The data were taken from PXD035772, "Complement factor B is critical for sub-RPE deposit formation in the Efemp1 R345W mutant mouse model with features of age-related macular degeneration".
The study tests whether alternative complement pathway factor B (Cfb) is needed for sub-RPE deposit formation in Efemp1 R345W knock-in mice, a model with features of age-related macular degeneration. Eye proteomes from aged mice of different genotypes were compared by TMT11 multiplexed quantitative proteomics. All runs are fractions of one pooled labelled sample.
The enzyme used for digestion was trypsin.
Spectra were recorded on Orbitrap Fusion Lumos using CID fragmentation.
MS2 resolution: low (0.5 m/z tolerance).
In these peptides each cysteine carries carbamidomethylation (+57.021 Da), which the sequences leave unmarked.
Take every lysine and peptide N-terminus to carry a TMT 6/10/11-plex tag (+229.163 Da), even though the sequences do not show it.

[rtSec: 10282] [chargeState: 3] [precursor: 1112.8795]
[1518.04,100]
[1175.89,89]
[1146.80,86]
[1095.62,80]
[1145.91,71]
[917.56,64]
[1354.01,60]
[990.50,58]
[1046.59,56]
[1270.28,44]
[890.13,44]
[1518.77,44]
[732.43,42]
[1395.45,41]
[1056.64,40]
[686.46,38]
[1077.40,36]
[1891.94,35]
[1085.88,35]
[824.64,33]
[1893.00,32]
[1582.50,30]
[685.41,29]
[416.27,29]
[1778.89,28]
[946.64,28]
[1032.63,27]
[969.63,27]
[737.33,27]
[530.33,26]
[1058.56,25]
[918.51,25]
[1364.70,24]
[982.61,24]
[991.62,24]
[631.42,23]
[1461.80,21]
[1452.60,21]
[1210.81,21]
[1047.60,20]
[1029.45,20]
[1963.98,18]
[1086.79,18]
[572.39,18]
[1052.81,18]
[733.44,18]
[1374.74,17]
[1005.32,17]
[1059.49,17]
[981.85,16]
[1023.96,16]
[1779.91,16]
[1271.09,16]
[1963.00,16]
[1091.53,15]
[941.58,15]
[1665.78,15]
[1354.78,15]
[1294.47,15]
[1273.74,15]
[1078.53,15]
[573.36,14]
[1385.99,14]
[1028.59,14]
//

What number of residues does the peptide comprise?
29 residues in total.

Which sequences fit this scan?
EAM(+15.99)CPGVSGEDSSLLLATQVEGQTTNLQR
Estimated confidence: 0.99
Not ruled out: none close

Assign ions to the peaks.
y3 at 416.27, y4 at 530.33, y5 at 631.42, y6 at 732.43, y6 isotope at 733.44, b4 at 737.33, b14-H2O 2+ at 824.64, b15 2+ at 890.13, y8 at 917.56, y8 isotope at 918.51, b16 2+ at 946.64, b17 2+ at 981.85, b7 at 990.50, b7 isotope at 991.62, y9-H2O or y19-H2O 2+ at 1028.59, b18 2+ at 1032.63, y9 at 1046.59, y9 isotope at 1047.60, b8 at 1077.40, b8 isotope at 1078.53, b20 2+ at 1145.91, b21 2+ at 1210.81, y11 at 1273.74, b24 2+ at 1354.01, y12 at 1374.74, b25-H2O 2+ at 1395.45, b27 2+ at 1518.04, b14 at 1665.78, b15 at 1778.89, b15 isotope at 1779.91, b16 at 1891.94, b16 isotope at 1893.00, b17 at 1963.00, b17 isotope at 1963.98

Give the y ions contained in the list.
y3, y4, y5, y6, y8, y9, y11 and y12.

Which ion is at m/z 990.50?
m/z 990.50 represents b7, namely the first 7 residues (EAMCPGV), charge 1+.